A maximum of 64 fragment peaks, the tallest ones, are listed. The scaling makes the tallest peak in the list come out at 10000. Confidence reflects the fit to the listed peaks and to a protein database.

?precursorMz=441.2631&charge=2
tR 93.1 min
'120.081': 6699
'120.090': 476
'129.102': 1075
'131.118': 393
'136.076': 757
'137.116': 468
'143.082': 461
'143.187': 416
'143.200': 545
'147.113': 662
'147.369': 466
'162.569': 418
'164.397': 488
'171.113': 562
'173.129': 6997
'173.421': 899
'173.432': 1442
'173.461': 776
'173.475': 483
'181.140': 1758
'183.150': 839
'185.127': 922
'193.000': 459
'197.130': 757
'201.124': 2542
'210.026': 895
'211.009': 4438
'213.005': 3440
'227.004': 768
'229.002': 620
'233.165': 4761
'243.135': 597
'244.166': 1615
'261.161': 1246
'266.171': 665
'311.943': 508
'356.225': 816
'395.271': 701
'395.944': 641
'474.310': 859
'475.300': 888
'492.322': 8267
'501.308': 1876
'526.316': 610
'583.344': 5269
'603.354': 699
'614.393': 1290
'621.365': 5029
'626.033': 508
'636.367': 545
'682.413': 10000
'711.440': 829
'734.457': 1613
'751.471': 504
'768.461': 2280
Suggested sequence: FLEPTLR[Label:13C(6)]
Posterior probability: 99%
Competing matches: none
Modified residues: a heavy SILAC label on R7
Theoretical neutral mass: 880.5114 Da
Mass error: +0.3 ppm
Share of listed intensity explained: 34%
Bonds covered: 5 of 6
Protein: Aspartate--tRNA ligase, cytoplasmic (DARS1, P14868)
Species: Homo sapiens
Neutral mass: 880.512 Da
Peak labels:
m/z 120.08: imm. F
m/z 181.14: y1
m/z 233.17: a2
m/z 261.16: b2
m/z 395.27: y3
m/z 474.31: y4-H2O
m/z 475.30: y4-NH3
m/z 492.32: y4
m/z 603.35: y5-H2O
m/z 621.37: y5
m/z 734.46: y6

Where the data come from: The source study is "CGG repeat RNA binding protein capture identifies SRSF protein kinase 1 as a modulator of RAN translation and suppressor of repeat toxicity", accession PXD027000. The material is from Homo sapiens. The sample: strain: HEK293T; material: cells; extract: FLAG pull-down of PP7-tagged RNA. Proteins were subjected to digestion with trypsin. Tandem mass spectra were obtained on Orbitrap Fusion by means of HCD fragmentation.